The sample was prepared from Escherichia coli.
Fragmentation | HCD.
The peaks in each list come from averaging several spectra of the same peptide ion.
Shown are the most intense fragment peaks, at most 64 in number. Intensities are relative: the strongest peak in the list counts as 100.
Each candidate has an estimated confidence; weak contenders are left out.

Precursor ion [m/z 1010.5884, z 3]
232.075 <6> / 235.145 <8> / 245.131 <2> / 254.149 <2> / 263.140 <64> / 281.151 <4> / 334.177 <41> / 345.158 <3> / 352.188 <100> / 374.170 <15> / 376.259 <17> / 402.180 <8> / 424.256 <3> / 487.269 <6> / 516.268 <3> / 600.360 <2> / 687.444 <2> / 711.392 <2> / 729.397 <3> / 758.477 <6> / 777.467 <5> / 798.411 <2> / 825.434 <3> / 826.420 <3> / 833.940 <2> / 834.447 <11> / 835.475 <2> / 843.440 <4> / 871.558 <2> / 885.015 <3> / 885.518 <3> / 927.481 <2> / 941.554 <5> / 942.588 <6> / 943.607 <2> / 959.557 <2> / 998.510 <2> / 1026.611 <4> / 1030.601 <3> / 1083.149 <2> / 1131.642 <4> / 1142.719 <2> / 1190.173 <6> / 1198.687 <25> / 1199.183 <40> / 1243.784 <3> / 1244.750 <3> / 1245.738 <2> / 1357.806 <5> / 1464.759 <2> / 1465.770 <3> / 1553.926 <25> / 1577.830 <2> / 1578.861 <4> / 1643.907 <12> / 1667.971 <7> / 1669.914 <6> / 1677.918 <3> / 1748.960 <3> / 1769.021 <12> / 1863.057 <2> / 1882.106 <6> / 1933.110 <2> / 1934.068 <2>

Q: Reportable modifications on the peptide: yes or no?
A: Yes, farnesylation on C2 and carbamidomethylation on C6.

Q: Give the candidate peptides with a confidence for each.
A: TC(far)PKAC(cam)IGIITNPVNTTVAIAAEVLKK
Estimated probability: 0.99

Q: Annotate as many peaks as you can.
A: [(345.158, "AC(cam)I internal"), (402.180, "AC(cam)IG internal"), (687.444, "y6+"), (758.477, "y7+"), (777.467, "y15++"), (871.558, "y8+"), (885.015, "y17++"), (885.518, "y17++ isotope"), (941.554, "y18++"), (1026.611, "y20++"), (1083.149, "y21++"), (1131.642, "b9-NH3+"), (1142.719, "y11+"), (1190.173, "y23-NH3++"), (1198.687, "y23++"), (1199.183, "y23++ isotope"), (1357.806, "y13+"), (1553.926, "y15+"), (1667.971, "y16+"), (1769.021, "y17+"), (1882.106, "y18+")]